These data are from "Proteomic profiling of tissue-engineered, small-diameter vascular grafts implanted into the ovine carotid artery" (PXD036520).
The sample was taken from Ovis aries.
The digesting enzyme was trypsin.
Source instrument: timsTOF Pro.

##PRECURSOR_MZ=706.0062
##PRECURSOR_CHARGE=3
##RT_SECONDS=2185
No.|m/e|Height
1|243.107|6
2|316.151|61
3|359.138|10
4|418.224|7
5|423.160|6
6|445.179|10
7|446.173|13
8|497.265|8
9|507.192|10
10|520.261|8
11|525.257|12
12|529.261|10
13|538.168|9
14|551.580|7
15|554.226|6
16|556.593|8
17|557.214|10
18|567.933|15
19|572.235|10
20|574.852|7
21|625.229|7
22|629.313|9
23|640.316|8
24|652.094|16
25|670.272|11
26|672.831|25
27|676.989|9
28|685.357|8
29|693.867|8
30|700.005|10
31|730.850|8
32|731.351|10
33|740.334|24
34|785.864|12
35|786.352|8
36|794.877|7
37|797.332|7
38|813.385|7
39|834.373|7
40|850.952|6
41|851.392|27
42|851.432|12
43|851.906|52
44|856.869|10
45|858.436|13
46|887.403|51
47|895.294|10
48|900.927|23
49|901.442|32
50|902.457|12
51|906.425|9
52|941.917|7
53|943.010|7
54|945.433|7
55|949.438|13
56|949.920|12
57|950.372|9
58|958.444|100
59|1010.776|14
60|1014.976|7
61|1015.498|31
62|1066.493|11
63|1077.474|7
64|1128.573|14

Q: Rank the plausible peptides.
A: SLDVNQDSELKFSEYWR
Est. probability: 99%

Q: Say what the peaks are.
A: 243.107 [int NQ], 316.151 [b3], 529.261 [b5], 629.313 [y9 2+], 672.831 [y10 2+], 676.989 [y16 3+], 700.005 [precursor-H2O 3+], 740.334 [y5], 785.864 [y12-NH3 2+], 851.392 [y13 2+], 887.403 [y6], 900.927 [y14 2+], 949.438 [y15-H2O 2+], 949.920 [y15-NH3 2+], 958.444 [y15 2+], 1014.976 [y16 2+], 1015.498 [y7], 1128.573 [y8]